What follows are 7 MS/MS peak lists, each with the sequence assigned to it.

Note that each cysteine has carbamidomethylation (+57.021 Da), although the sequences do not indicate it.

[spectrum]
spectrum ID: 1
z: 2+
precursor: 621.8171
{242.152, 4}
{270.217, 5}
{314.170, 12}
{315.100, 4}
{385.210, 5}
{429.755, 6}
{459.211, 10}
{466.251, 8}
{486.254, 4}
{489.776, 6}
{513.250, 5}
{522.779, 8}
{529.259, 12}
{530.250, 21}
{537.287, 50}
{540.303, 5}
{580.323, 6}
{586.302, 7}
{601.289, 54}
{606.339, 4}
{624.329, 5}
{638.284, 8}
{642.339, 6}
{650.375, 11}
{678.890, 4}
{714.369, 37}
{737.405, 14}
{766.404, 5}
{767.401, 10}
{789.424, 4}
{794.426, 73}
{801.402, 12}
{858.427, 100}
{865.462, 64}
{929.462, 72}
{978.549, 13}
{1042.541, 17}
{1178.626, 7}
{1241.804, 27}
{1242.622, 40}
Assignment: AEIAGSIAAHM(+15.99)R (prob. 99%)
Modifications: oxidation on M11
Theoretical neutral mass: 1241.6187 Da
Order not shown by the fragments: H10-R12
Peak annotations: y3+ at 459.211, y4+ at 530.250, y5+ at 601.289, y6+ at 714.369, y7+ at 801.402, y8+ at 858.427, y9+ at 929.462, y10+ at 1042.541, y11++ at 586.302, b3+ at 314.170, b4+ at 385.210, b6+ at 529.259, b7+ at 642.339, y4-CH4SO+ at 466.251, y5-CH4SO+ at 537.287, y6-CH4SO+ at 650.375, y7-CH4SO+ at 737.405, y8-CH4SO+ at 794.426, y9-CH4SO+ at 865.462, y10-CH4SO+ at 978.549, b7-H2O+ at 624.329, b9-H2O+ at 766.404, parent+ at 1242.622

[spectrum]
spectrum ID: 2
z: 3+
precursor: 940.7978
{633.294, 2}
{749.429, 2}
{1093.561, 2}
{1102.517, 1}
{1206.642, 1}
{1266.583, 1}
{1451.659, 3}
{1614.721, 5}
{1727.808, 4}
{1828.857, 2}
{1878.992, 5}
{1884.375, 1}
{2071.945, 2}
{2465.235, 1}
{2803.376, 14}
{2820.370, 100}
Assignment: EQFAWRHFYWYLTNEGIQYLR (prob. 90%)
Modifications: none
Theoretical neutral mass: 2819.3609 Da
Order not shown by the fragments: E1-F8, N14-E15, G16-R21
Peak annotations: y6+ at 749.429, y9+ at 1093.561, y10+ at 1206.642, b8+ at 1102.517, b9++ at 633.294, b10+ at 1451.659, b11+ at 1614.721, b12+ at 1727.808, b13+ at 1828.857, b15+ at 2071.945, parent+ at 2820.370

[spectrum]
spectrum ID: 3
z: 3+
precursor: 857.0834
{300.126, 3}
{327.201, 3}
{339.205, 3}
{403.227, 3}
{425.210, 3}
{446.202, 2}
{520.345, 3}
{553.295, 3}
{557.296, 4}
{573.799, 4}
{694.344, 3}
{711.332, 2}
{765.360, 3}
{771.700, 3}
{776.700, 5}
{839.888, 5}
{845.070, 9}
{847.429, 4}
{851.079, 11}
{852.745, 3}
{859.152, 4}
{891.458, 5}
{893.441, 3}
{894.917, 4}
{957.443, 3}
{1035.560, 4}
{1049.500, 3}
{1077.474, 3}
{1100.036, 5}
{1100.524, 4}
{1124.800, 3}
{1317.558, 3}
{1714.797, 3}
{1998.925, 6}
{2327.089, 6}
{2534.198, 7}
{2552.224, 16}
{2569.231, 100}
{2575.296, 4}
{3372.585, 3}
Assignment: ELQTVSEHIHSCLGSPADSFAGVK (prob. 90%)
Modifications: only the fixed ones
Theoretical neutral mass: 2568.2279 Da
Order not shown by the fragments: E1-L2, S6-C12, L13-S15, P16-K24
Peak annotations: y9+ at 891.458, y19+ at 1998.925, y20++ at 1049.500, y21++ at 1100.036, y22+ at 2327.089, b12++ at 711.332, b15++ at 839.888, b5-H2O+ at 553.295, parent-H2O+++ at 851.079, parent+ at 2569.231

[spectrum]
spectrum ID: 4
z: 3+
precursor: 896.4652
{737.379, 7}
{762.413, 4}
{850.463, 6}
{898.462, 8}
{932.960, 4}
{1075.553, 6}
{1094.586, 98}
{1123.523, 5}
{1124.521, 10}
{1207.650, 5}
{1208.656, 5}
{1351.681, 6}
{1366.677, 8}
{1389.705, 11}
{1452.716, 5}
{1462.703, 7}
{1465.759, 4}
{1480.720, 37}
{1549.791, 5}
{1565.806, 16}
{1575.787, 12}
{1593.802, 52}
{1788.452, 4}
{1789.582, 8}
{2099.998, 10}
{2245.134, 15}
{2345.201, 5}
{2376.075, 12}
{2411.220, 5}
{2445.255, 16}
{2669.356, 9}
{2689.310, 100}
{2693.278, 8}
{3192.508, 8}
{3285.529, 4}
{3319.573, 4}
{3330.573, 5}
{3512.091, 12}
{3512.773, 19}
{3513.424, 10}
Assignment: EITVSNIHQAICNIPFLDFLTNK (prob. 90%)
Modifications: only the fixed ones
Theoretical neutral mass: 2686.3789 Da
Order not shown by the fragments: E1-I2, T3-V4, S5-C12, P15-F16, D18-K23
Peak annotations: y6+ at 737.379, y7+ at 850.463, y9+ at 1094.586, y19+ at 2245.134, y21+ at 2445.255, b12+ at 1366.677, b13+ at 1480.720, b14+ at 1593.802, b10-H2O+ at 1075.553, b13-H2O+ at 1462.703, b14-H2O+ at 1575.787, a13+ at 1452.716, a14+ at 1565.806

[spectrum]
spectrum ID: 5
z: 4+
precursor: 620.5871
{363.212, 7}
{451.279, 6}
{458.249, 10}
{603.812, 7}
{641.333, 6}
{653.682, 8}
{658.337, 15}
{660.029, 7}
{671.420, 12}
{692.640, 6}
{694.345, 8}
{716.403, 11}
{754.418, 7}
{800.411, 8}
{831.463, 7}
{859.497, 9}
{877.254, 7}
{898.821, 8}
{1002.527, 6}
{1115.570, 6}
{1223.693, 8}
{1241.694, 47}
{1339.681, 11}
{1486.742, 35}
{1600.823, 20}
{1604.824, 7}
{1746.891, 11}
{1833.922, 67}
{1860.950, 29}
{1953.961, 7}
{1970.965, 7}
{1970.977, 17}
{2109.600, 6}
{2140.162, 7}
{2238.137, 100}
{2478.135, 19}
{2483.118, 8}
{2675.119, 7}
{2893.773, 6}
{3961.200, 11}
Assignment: IKPGLHSFIFGRPFYTSVQER (prob. 90%)
Modifications: none
Theoretical neutral mass: 2478.3172 Da
Order not shown by the fragments: I1-K2, P3-L5, G11-R21
Peak annotations: y11+ at 1339.681, y12+ at 1486.742, y13++ at 800.411, y14+ at 1746.891, y15+ at 1833.922, y16+ at 1970.977, y19+ at 2238.137, y16-NH3+ at 1953.961, b7-NH3+ at 716.403, internal FGRP at 458.249

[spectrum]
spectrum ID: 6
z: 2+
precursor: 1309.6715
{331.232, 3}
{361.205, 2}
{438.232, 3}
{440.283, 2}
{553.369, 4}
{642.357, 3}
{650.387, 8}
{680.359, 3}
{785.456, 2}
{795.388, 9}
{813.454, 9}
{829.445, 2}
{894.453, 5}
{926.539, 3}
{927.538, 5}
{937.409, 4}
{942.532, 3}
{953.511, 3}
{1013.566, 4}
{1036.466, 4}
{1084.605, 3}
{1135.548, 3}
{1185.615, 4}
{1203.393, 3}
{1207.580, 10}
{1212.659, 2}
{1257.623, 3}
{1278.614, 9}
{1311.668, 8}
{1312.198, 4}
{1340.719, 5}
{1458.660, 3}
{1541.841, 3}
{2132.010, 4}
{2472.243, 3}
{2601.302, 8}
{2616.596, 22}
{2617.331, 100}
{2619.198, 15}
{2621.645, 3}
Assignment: LFLIYYISAQQAPSEVDLEQYK (prob. 99%)
Modifications: none
Theoretical neutral mass: 2617.3316 Da
Order not shown by the fragments: L1-I4, P13-E15, L18-E19, Q20-Y21
Peak annotations: y3+ at 438.232, y5+ at 680.359, y6+ at 795.388, y7+ at 894.453, y10+ at 1207.580, y11+ at 1278.614, y18+ at 2132.010, b5+ at 650.387, b6+ at 813.454, b7+ at 926.539, b8+ at 1013.566, b9+ at 1084.605, b10+ at 1212.659, b11+ at 1340.719, b21+ at 2472.243, a6+ at 785.456

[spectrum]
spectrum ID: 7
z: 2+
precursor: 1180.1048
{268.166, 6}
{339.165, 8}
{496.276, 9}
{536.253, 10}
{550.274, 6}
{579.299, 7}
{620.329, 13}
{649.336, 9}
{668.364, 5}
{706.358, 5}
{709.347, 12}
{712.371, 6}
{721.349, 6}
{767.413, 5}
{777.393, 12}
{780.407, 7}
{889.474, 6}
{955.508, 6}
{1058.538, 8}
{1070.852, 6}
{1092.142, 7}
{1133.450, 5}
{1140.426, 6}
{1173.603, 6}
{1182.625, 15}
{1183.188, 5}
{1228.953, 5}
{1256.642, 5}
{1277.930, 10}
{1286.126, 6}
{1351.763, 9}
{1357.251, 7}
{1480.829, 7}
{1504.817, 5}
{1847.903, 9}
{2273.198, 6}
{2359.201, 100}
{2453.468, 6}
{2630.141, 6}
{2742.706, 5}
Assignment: IYCVLGAFEPVVDLYSSLDAK (prob. 90%)
Modifications: only the fixed ones
Theoretical neutral mass: 2358.1817 Da
Order not shown by the fragments: I1-V4, F8-Y15, S16-K21
Peak annotations: y6+ at 620.329, b4+ at 536.253, b5+ at 649.336, b6+ at 706.358, b7+ at 777.393, parent+ at 2359.201

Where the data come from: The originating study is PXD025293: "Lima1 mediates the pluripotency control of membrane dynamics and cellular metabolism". The sample was sourced from Mus musculus. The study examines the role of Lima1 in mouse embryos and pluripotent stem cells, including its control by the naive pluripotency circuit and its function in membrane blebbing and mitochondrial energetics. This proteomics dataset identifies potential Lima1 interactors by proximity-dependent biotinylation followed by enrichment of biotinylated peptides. Digestion protease: trypsin. Measured on timsTOF Pro. Where isotope peaks gave a fragment's charge, it was converted to its singly charged m/z.